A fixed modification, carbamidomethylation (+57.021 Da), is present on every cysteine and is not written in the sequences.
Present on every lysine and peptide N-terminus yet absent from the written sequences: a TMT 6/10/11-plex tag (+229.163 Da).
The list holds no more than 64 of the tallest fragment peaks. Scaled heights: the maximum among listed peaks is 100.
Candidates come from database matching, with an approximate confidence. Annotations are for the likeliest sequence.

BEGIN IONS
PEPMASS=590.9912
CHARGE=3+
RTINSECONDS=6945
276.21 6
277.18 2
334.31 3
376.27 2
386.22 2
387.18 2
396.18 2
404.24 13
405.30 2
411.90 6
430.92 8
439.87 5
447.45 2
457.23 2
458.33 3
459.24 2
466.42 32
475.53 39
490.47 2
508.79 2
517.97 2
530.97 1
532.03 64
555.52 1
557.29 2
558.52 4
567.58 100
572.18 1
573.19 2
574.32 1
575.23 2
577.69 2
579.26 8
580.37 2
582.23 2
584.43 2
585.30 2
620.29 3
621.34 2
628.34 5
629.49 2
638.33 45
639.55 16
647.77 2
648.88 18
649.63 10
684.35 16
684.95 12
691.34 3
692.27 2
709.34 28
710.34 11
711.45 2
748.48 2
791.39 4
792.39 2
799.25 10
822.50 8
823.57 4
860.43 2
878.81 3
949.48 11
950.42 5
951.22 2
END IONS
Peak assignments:
- y2, 276.21
- y3, 404.24
- y5, 638.33
- y6, 709.34
- y7, 822.50
- y7 2+, 411.90
- b2, 458.33
- b4, 628.34
- b5, 791.39
- b7, 949.48
- b7 2+, 475.53
- b8 2+, 532.03
- b9 2+, 567.58
- b11 2+, 684.35
- b13 2+, 799.25
- y3-H2O, 386.22
- y4-H2O, 457.23
- y5-H2O, 620.29
- y6-H2O, 691.34
- b7-H2O 2+, 466.42
- y3 iso1, 405.30
- b4 iso1, 629.49
- y6 iso1, 710.34
- b5 iso1, 792.39
- y7 iso1, 823.57
- b7 iso1, 950.42
Plausible peptides:
1) DLVAYSAIAYAQTR, 99%
Precursor error: +0.2 ppm
Share of listed intensity explained: 75%
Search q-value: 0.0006
Protein match: Exosome complex exonuclease RRP44 (PAPYR_4419, A0ABQ8ULG3)
Position in protein: 200-213
Taxon: Paratrimastix pyriformis
Precursor neutral mass: 1769.952 Da
Residues the ladder does not order: D1-L2, V3-A4, S6-A7, Y10-A11

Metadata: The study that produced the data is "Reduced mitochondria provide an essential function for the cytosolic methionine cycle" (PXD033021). The sample under study is from Paratrimastix pyriformis. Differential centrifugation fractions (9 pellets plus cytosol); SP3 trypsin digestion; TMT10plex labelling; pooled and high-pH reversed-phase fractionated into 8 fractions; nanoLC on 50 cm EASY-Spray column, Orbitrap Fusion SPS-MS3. Sample details: material: cells; tmt channels: differential centrifugation subcellular fractions (LOPIT). Digestion of the proteins employed trypsin. Measured on Orbitrap Fusion (CID). Low-resolution MS/MS; allow 0.5 m/z on fragment masses.